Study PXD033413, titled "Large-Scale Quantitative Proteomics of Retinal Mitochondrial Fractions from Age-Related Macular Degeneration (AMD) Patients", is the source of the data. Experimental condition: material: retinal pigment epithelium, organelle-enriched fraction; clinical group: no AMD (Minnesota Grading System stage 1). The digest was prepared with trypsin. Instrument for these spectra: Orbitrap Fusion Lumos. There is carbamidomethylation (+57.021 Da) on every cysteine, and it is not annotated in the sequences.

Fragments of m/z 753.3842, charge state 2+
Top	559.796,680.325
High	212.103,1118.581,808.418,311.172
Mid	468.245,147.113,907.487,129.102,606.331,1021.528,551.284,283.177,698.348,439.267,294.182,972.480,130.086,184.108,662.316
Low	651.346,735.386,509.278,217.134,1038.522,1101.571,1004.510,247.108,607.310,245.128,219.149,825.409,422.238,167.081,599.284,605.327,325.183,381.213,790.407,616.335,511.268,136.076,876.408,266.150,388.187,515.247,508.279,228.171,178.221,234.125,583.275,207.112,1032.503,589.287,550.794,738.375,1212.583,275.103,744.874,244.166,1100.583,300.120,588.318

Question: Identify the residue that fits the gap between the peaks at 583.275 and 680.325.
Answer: The gap is 97.050, which matches proline (P), residue mass 97.053.

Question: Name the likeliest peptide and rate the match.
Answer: [Gln->pyro-Glu]-QYLPNVKPDSSFK
How sure: 0.99
Other contenders: -

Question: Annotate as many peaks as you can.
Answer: y1 at 147.113, y2 at 294.182, y3 at 381.213, y4 at 468.245, y5 at 583.275, y6 at 680.325, y7 at 808.418, y8 at 907.487, y9 at 1021.528, y9++ at 511.268, y10 at 1118.581, y10++ at 559.796, y11++ at 616.335, b2 at 275.103, b3 at 388.187, b5 at 599.284, b6 at 698.348, b9 at 1038.522, b11 at 1212.583, y1-H2O at 129.102, y1-NH3 at 130.086, y6-H2O at 662.316, y7-H2O at 790.407, y9-NH3 at 1004.510, y10-H2O at 1100.583, y10-H2O++ at 550.794, y10-NH3++ at 551.284, a2 at 247.108, p-NH3++ at 744.874, int. PN-CO at 184.108, int. PN at 212.103, int. VK at 228.171, int. PDS at 300.120, int. PNV at 311.172, int. PNVK at 439.267, int. PNVKPD at 651.346, imm. Y at 136.076

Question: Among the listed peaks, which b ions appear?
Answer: b2, b3, b5, b6, b9 and b11.

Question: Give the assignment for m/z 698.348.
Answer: The ion observed at m/z 698.348 is b6. It represents the first 6 residues (QYLPNV), charge 1+.

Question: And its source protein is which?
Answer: ER membrane protein complex subunit 1 (EMC1, Q8N766), residues 559 to 571.

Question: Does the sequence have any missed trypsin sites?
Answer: No site was missed.